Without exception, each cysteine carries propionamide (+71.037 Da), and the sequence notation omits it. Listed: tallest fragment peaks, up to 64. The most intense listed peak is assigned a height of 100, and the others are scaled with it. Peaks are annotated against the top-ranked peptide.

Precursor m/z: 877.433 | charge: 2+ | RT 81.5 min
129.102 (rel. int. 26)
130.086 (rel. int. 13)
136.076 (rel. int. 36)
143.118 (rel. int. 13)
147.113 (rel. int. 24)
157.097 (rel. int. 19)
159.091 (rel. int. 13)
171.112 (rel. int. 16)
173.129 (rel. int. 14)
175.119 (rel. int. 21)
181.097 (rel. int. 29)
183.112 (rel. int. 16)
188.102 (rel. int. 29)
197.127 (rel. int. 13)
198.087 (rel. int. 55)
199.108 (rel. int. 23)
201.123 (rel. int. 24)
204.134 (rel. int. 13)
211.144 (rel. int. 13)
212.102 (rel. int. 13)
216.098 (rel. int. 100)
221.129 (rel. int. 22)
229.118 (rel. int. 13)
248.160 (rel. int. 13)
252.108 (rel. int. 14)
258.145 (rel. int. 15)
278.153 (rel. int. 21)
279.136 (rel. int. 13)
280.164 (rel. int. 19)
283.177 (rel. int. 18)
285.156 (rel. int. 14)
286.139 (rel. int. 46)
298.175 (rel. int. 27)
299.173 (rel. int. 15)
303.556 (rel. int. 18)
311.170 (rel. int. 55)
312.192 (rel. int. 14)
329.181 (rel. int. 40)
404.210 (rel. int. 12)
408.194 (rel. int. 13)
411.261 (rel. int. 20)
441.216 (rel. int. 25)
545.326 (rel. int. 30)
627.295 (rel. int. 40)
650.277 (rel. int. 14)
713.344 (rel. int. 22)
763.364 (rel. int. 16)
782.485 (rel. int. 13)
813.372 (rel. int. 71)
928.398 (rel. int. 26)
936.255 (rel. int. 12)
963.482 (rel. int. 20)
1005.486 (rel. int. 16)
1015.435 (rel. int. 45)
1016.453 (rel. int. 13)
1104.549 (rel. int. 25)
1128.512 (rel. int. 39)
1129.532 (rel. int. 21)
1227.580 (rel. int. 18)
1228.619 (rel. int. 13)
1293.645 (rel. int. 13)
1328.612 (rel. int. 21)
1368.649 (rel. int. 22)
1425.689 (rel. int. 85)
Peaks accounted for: y1 (147.113) | y2 (278.153) | y3 (441.216) | y4 (627.295) | y5 (813.372) | y6 (928.398) | y7 (1015.435) | y8 (1128.512) | y9 (1227.580) | y10 (1328.612) | y11 (1425.689) | y11(2+) (713.344) | b2 (216.098) | b3 (329.181) | y1-H2O (129.102) | y1-NH3 (130.086) | b2-H2O (198.087) | b3-H2O (311.170) | a2 (188.102) | internal PT-CO (171.112) | internal TV-CO (173.129) | internal PT-H2O (181.097) | internal TV-H2O (183.112) | internal PT (199.108) | internal TV (201.123) | internal LP (211.144) | internal PTV-H2O (280.164) | internal PTV (298.175) | internal TLP (312.192) | internal LPTV (411.261) | immonium Y (136.076) | immonium W (159.091)
Sequence: NTLPTVISN[Deamidated]WWYMK, 99%
Elemental formula: C83H120N18O22S
Calculated mass: 1752.8545 Da
Share of listed intensity explained: 65%
Cleavages seen: 12 of 13
Protein: Flavin-containing monooxygenase 3 (FMO3, Q8HYJ9)
Protein's organism: Bos taurus
Residues the ladder does not order: N1-T2

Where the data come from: Source species: Bos taurus. Experimental condition: strain: German Holstein; material: kidney cortex and medulla; medium: total mixed ration, 15% crude protein. The proteins had been digested by trypsin. Note that the instrument was Q Exactive HF.